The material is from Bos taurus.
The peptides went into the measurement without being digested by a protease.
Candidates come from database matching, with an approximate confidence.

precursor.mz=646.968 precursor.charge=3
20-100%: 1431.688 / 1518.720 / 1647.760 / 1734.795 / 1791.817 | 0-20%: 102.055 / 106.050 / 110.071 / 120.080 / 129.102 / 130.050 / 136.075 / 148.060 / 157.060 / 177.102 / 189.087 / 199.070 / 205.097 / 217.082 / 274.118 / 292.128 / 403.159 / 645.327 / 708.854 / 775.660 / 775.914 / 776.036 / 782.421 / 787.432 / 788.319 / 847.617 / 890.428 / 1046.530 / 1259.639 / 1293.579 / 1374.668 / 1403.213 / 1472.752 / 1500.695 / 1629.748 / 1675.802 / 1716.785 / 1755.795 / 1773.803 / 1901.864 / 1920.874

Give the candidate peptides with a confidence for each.
#1 FGSESGDNVRSSAGAVRDAG (0.99)

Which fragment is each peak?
[(102.06, "immonium E"), (120.08, "immonium F"), (177.10, "a2"), (189.09, "internal SE-CO"), (199.07, "internal SE-H2O"), (205.10, "b2"), (217.08, "internal SE"), (274.12, "b3-H2O"), (292.13, "b3"), (403.16, "b4-H2O"), (645.33, "y7"), (890.43, "y10"), (1046.53, "y11"), (1259.64, "y13"), (1374.67, "y14"), (1431.69, "y15"), (1518.72, "y16"), (1629.75, "y17-H2O"), (1647.76, "y17"), (1716.79, "y18-H2O"), (1734.80, "y18"), (1773.80, "y19-H2O"), (1791.82, "y19")]

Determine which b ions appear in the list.
b2 and b3.

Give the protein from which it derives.
ATPase inhibitor, mitochondrial (ATP5IF1, P01096), residues 25 to 44.

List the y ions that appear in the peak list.
y7, y10, y11, y13, y14, y15, y16, y17, y18 and y19.

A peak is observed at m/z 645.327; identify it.
At m/z 645.327: y7, corresponding to the last 7 residues (GAVRDAG), charge 1+.